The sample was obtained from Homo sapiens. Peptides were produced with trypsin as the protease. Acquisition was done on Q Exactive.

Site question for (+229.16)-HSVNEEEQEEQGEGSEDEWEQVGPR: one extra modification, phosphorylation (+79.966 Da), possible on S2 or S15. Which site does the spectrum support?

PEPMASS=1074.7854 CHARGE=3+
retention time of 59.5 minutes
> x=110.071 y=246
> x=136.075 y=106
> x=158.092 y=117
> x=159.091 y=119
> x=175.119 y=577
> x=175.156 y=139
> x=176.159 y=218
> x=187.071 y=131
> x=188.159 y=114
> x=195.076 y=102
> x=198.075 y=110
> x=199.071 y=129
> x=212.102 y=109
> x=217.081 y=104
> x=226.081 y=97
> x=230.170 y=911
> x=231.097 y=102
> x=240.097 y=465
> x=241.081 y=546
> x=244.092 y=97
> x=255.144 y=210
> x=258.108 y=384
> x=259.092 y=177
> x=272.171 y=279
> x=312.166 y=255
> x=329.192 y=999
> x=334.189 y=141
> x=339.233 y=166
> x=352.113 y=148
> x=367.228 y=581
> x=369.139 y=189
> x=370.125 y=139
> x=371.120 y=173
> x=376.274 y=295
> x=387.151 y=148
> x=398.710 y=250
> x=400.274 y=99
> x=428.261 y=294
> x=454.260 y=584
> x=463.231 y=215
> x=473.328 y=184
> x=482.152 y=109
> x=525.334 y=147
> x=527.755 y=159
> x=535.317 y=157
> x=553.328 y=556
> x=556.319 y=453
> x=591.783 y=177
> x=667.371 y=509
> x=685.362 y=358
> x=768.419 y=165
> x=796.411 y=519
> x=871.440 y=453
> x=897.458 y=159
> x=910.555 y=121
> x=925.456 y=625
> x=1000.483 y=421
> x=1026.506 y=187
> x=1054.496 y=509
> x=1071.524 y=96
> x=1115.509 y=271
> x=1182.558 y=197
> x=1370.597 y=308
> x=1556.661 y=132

The modification is assigned to S15: (+229.16)-HSVNEEEQEEQGEGS(+79.97)EDEWEQVGPR. Ion evidence (b2 at 454.260, b3 at 553.328 and b6 at 925.456) fits S15, not S2.

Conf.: 99%
What each peak is: 329.19 y3, 230.17 tag ion, 925.46 b6, 454.26 b2, 367.23 b1, 175.12 y1, 553.33 b3, 241.08 int EE-18, 796.41 b5, 667.37 b4, 1054.50 b7, 240.10 int EQ-18, 871.44 y7, 556.32 y5, 1000.48 y8, 258.11 int EQ, 685.36 y6, 1370.60 y12-98, 428.26 y4, 272.17 y2, 1115.51 y9, 312.17 y3-17, 398.71 b5^2+, 110.07 Imm-H, 463.23 b6^2+, 255.14 y2-17, 1182.56 b8, 369.14 int EEQ-18, 1026.51 a7, 259.09 int EE, 591.78 b8^2+, 339.23 a1, 768.42 a5, 527.76 b7^2+, 897.46 a6, 535.32 b3-18, 387.15 int EEQ, 525.33 a3, 334.19 b4^2+, 1556.66 y14-98, 187.07 int GE, 159.09 Imm-W, 158.09 y1-17, 231.10 int EE-28, 226.08 int NE-18, 244.09 int NE